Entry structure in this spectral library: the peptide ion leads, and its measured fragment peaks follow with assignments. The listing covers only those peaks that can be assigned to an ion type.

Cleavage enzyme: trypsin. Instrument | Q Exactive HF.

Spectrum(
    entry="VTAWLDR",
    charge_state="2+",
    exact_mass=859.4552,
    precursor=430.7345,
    productMz=np.array([159.091, 173.128, 175.118, 183.112, 201.122, 254.153, 258.125, 273.119, 286.644, 290.150, 330.676, 381.208, 386.196, 403.226, 458.234, 572.280, 589.302, 660.349, 743.378, 761.393, 860.463]),
    height=np.array([2, 6, 5, 5, 10, 5, 3, 1, 1, 3, 4, 2, 2, 14, 2, 2, 23, 100, 4, 51, 20]),
    label=["Imm-W", "a2", "y1", "b2-H2O", "b2", "b3-H2O", "internal-AW", "y2-NH3", "y4-NH3^2", "y2", "y5^2", "y6^2", "y3-NH3", "y3", "b4", "y4-NH3", "y4", "y5", "y6-H2O", "y6", "precursor"]
)
Match confidence: very strong, 99%